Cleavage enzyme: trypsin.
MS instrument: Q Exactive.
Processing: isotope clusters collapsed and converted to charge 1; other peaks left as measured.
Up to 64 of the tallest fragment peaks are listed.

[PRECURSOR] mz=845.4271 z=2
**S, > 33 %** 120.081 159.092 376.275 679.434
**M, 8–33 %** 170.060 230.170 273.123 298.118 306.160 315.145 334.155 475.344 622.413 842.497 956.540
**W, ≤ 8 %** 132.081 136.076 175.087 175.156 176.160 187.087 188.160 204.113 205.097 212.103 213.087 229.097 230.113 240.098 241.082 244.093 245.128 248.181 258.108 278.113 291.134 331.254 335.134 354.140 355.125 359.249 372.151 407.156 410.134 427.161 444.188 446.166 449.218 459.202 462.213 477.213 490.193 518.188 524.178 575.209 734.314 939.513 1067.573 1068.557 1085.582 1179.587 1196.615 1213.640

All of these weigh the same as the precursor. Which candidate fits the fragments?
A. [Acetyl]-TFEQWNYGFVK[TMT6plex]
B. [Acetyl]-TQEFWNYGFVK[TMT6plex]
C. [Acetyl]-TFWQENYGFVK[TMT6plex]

Answer: C

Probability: 99%
Peak identities: 120.081 imm F; 136.076 imm Y; 159.092 imm W; 205.097 GF internal; 230.113 QE-28 internal; 230.170 cleaved tag; 240.098 QE-18 internal; 244.093 EN internal; 258.108 QE internal; 273.123 b2-18; 278.113 NY internal; 291.134 b2; 306.160 FW-28 internal; 315.145 WQ internal; 334.155 FW internal; 335.134 NYG internal; 354.140 QEN-18 internal; 359.249 y1-17; 372.151 QEN internal; 376.275 y1; 407.156 ENY internal; 444.188 WQE internal; 449.218 a3; 459.202 b3-18; 462.213 FWQ internal; 475.344 y2; 477.213 b3; 622.413 y3; 679.434 y4; 734.314 b5; 842.497 y5; 939.513 y6-17; 956.540 y6; 1067.573 y7-18; 1068.557 y7-17; 1085.582 y7; 1196.615 y8-17; 1213.640 y8